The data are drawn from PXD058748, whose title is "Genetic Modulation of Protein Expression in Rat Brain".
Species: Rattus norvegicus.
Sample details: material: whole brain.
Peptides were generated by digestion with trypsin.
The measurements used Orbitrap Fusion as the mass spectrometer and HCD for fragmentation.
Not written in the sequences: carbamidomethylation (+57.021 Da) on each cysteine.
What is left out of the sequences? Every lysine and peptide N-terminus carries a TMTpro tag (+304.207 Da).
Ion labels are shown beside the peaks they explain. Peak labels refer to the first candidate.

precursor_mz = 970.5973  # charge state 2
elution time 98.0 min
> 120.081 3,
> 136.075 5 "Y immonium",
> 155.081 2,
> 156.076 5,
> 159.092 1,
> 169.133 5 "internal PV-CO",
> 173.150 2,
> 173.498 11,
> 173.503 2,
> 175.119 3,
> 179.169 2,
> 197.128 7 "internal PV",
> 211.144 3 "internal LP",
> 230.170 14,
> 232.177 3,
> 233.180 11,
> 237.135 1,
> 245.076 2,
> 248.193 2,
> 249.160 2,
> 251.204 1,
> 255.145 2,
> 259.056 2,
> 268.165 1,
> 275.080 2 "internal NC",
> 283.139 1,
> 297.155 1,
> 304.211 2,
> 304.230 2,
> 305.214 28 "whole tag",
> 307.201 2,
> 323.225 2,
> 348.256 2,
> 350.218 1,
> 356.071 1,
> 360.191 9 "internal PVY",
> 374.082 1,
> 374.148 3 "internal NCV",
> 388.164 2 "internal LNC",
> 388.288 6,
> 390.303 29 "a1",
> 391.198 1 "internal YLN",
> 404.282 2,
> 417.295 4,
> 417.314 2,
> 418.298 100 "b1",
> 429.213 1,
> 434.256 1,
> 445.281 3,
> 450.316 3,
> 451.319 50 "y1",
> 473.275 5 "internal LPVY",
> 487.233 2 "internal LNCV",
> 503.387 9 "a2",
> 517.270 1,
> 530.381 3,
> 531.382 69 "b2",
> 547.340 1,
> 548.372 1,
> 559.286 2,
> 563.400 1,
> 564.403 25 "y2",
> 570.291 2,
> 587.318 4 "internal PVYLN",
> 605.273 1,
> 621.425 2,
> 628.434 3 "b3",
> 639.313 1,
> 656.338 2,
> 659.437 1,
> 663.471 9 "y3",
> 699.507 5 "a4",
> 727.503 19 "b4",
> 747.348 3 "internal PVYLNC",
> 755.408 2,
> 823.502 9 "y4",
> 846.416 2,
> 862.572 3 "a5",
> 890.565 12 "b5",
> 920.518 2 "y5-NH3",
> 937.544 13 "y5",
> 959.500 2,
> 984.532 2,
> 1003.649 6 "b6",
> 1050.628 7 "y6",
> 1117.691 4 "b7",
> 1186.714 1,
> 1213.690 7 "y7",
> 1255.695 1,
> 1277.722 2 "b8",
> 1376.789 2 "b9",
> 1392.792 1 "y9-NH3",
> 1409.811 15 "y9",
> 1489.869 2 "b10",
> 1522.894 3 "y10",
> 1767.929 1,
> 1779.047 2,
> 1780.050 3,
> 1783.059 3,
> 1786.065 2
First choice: LLPVYLNCVLK, probability 0.99
Mods: only the fixed ones | Molecular formula: C79[13C]14H156N16[15N]4O21S | Monoisotopic mass: 1939.1826 Da | Precursor error: -1.3 ppm | Matched intensity: 76% | Cleavages seen: 10 of 10 | From protein: SEC24 homolog C, COPII coat complex component (Sec24c, A0A0G2K626) | Organism: Rattus norvegicus | Neutral mass: 1939.180 Da | Residues whose order the peaks leave open: none